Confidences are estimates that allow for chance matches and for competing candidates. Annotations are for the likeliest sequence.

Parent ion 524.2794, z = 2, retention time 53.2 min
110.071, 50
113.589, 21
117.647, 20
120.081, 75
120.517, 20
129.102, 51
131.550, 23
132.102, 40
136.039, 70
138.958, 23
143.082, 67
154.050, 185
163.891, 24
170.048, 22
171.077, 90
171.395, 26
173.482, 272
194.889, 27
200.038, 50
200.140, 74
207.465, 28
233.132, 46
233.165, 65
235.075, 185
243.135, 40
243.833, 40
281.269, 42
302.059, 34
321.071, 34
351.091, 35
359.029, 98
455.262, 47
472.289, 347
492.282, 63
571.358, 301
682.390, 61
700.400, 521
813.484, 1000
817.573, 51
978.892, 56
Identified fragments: 132.102 y1, 472.289 y4, 571.358 y5, 700.400 y6, 813.484 y7, 235.075 b2, 455.262 y4-NH3, 682.390 y6-H2O, 171.077 b2-CH4SO, 492.282 p-CH4SO^2, 243.135 int. LE
Hits:
1. SM(ox)LEVPRSI, very strong
Monoisotopic mass: 1046.5430 Da
Share of listed intensity explained: 62%
Bond coverage: 5 of 8
From protein: Pleckstrin homology domain-containing family A member 7 (PLEKHA7, Q6IQ23)
Protein positions: 556-564
Residues whose order the peaks leave open: S1-M2, P6-S8

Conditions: Source organism: Homo sapiens. Experimental condition: run type: fraction series; strain: SK-N-MC expressing HLA-A*02:01; material: cells; health: Ewing sarcoma; treatment: untreated; extract: HLA class I peptides (bb7.2 immunoprecipitation); fraction: 1. Digestion enzyme: none used. Spectra from Orbitrap Fusion.